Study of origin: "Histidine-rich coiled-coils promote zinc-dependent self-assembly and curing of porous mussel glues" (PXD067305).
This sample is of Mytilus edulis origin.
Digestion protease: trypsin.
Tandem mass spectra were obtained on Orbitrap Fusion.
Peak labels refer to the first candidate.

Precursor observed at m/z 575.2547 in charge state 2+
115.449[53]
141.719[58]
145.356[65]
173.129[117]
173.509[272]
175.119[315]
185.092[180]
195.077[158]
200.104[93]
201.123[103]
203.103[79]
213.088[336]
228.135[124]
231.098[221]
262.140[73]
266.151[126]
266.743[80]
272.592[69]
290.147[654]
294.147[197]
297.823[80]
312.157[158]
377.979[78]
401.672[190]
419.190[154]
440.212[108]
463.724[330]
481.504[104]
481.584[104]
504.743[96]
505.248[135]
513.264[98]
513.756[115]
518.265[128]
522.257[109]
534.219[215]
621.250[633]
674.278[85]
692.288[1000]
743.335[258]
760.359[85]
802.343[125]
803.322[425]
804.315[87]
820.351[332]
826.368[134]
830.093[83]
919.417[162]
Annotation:
* 175.12 = y1+
* 290.15 = y2+
* 419.19 = y3+
* 534.22 = y4+
* 621.25 = y5+
* 692.29 = y6+
* 820.35 = y7+
* 919.42 = y8+
* 231.10 = b2+
* 674.28 = y6-H2O+
* 802.34 = y7-H2O+
* 803.32 = y7-NH3+
* 401.67 = y7-H2O++
* 213.09 = b2-H2O+
* 312.16 = b3-H2O+
* 440.21 = b4-H2O+
* 203.10 = a2+
* 173.13 = int. TV-CO
* 200.10 = int. QA
* 201.12 = int. TV
* 228.14 = int. VQ
Proposed peptides:
  ETVQASDEDR | 0.99
Modifications: none; Matched intensity: 63%; Cleavages seen: 8 of 9; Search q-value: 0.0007; Source protein: Paramyosin (MEDL_24660, A0A8S3RM96); Position in protein: 776-785; Residues the ladder does not order: E1-T2